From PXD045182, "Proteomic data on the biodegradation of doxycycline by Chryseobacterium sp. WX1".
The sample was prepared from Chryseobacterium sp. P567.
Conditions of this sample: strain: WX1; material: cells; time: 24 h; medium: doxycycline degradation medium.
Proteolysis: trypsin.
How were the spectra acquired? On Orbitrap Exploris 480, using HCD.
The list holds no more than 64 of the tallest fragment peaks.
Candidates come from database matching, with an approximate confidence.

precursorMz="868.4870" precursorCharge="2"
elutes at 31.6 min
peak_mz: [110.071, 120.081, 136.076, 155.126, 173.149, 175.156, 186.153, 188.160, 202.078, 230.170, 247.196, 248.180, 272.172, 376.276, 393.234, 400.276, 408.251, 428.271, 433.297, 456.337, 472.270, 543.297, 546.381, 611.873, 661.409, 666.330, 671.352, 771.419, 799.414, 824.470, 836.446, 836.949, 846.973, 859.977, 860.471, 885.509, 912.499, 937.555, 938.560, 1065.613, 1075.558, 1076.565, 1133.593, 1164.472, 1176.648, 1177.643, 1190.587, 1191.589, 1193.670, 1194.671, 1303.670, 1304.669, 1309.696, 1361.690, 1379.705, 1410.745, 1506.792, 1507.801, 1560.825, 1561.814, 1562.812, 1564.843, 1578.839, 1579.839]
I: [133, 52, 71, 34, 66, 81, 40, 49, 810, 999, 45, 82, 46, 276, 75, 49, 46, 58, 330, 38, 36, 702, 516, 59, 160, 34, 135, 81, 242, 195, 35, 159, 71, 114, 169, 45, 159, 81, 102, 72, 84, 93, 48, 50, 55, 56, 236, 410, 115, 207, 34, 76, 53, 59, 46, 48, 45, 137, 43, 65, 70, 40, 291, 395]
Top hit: [+229.1629]-PTDQQIYDLGK[+229.1629] [0.99]
Formula: C72[13C]8H128N16[15N]2O24 | Bond coverage: 9 of 10 | Measured neutral mass: 1734.959 Da | Peptide ends: one end was not made by the enzyme | Stretches of unproven order: P1-T2
Matched peaks: 136.076 -> Imm-Y; 230.170 -> tag ion; 376.276 -> y1; 400.276 -> a2; 428.271 -> b2; 433.297 -> y2; 543.297 -> b3; 546.381 -> y3; 661.409 -> y4; 671.352 -> b4; 771.419 -> a5; 799.414 -> b5; 824.470 -> y5; 859.977 -> precursor-NH3++; 912.499 -> b6; 937.555 -> y6; 1065.613 -> y7; 1075.558 -> b7; 1076.565 -> b7 isotope; 1176.648 -> y8-NH3; 1177.643 -> y8-NH3 isotope; 1190.587 -> b8; 1193.670 -> y8; 1303.670 -> b9